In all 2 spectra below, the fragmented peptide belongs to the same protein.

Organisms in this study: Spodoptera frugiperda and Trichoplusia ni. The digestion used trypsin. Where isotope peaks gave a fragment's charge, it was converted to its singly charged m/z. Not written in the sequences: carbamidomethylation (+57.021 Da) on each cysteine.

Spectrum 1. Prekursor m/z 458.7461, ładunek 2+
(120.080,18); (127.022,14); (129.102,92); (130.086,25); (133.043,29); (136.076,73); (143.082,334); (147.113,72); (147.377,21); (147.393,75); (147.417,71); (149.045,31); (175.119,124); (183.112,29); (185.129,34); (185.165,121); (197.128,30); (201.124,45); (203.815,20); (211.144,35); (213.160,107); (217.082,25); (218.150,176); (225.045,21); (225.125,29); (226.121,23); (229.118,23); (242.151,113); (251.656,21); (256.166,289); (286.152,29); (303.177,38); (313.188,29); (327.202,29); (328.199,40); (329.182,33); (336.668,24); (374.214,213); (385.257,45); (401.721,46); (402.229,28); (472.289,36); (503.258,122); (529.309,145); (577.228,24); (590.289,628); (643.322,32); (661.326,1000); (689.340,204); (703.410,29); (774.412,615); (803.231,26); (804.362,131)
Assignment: (carb)-VLASEAGAR
Probability: 85%
Labelled peaks: y7 (661.326); y6 (590.289); y8 (774.412); b1 (143.082); b2 (256.166); y4 (374.214); y1 (175.119); y5 (503.258); y3 (303.177); internal LA (185.129); y7-H2O (643.322); y3-NH3 (286.152); b3 (327.202); internal SE (217.082)

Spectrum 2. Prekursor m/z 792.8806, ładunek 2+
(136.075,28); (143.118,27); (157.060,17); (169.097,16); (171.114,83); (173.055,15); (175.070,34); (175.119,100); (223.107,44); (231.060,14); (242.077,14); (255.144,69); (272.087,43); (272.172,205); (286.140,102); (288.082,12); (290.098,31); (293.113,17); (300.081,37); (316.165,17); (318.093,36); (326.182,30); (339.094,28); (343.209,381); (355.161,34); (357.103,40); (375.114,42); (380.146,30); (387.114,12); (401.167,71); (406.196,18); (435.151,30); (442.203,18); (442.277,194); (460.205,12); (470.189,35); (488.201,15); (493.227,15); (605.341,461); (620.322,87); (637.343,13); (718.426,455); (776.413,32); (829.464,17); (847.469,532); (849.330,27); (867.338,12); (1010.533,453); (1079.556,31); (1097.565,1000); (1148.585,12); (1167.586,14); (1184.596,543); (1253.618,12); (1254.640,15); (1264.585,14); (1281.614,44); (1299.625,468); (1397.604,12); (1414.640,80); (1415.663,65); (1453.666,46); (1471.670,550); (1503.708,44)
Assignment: IGDN(deam)SSYELYVAPR
Probability: 99%
Labelled peaks: y9 (1097.565); y13 (1471.670); y10 (1184.596); y7 (847.469); y11 (1299.625); y5 (605.341); y6 (718.426); y8 (1010.533); y3 (343.209); y2 (272.172); y4 (442.277); b3 (286.140); y1 (175.119); b2 (171.114); y12 (1414.640); b4 (401.167); y2-NH3 (255.144); y13-H2O (1453.666); y11-H2O (1281.614); internal N(deam)SS-H2O (272.087); internal GDN(deam)S (375.114); internal DN(deam)S-H2O (300.081); internal DN(deam)S (318.093); b5-H2O (470.189); internal SS (175.070); y9-H2O (1079.556); internal N(deam)SS (290.098); internal SYE (380.146); y3-NH3 (326.182); immonium Y (136.075); a2 (143.118); b8-H2O (849.330); internal YEL (406.196); internal YE (293.113); internal SS-H2O (157.060); y7-H2O (829.464); internal AP (169.097); internal SYEL (493.227); b5 (488.201); internal GD (173.055); internal DN(deam) (231.060); internal GDN(deam) (288.082); b8 (867.338); a5 (460.205)

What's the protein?
Coatomer subunit alpha (LOC113495443, A0A7E5VNQ1, Trichoplusia ni).

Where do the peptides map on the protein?
IGDNSSYELYVAPR (390-403), VLASEAGAR (581-589).

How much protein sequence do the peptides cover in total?
A total of 23 of 1238 residues (2%).